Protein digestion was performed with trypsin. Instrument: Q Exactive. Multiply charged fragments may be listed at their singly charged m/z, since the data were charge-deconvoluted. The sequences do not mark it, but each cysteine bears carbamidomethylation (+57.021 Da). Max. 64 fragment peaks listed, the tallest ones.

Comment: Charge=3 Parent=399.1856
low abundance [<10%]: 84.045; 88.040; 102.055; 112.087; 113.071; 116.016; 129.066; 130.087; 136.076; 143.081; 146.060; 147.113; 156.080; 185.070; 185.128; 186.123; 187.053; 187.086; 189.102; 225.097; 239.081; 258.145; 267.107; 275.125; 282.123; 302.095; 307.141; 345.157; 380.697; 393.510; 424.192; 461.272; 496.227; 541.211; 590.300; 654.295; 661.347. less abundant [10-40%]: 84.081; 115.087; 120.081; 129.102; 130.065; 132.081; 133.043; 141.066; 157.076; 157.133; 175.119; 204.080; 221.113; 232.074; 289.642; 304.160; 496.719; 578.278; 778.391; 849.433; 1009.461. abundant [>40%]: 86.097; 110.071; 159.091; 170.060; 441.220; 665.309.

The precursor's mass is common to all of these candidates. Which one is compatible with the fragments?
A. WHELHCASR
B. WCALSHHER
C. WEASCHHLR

Choose B, WCALSHHER. Count of matched b and y ions: 2 for A, 10 for B and 2 for C.

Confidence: 0.99
Assigned peaks: 84.045: imm E-H2O | 86.097: imm L/I | 102.055: imm E | 110.071: imm H | 112.087: imm R-NH3 | 133.043: imm C(cam) | 157.133: internal AL-CO | 159.091: imm W | 175.119: y1 | 185.128: internal AL | 204.080: internal CA-CO | 221.113: y3++ | 225.097: internal SH | 232.074: internal CA | 267.107: internal HE | 275.125: internal HH | 289.642: y4++ | 304.160: y2 | 345.157: internal CAL | 380.697: y6-H2O++ | 393.510: precursor-NH3+++ | 424.192: y3-NH3 | 441.220: y3 | 496.227: y8-H2O++ | 496.719: y8-NH3++ | 578.278: y4 | 665.309: y5 | 778.391: y6 | 849.433: y7 | 1009.461: y8